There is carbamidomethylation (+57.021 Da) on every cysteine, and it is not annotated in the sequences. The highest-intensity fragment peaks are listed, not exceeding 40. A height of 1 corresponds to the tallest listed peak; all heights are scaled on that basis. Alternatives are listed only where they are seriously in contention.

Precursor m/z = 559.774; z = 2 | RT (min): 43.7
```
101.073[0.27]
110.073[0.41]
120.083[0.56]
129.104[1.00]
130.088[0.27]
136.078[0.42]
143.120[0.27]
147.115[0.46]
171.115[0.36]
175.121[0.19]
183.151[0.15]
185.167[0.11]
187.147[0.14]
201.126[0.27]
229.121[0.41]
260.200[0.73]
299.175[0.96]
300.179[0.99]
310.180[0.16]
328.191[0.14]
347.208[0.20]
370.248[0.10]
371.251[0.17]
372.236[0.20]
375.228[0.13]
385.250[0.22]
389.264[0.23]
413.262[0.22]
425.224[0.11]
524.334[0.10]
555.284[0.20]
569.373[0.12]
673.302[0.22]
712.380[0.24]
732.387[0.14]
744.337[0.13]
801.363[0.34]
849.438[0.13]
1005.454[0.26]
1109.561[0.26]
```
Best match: LGFGAGYYDR
Confidence: about even
Close rivals: IGFGAGYYDR (about even)
The sequence fits with Ile and with Leu.
Measured neutral mass: 1117.533 Da
Marked peaks (first sequence):
- 120.083: F immonium
- 136.078: Y immonium
- 143.120: a2
- 171.115: b2
- 175.121: y1
- 673.302: y5
- 744.337: y6
- 801.363: y7
- 1005.454: y9
Further peaks fit a co-eluting peptide: KVEVLPYHTMGLYK, 3+, precursor 559.98. Ions: y1 147.115, y2 310.180, b5 569.373, y6 712.380, y7 849.438, y9 1109.561

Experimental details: The protease here was trypsin. Acquisition: HCD on Q Exactive HF-X.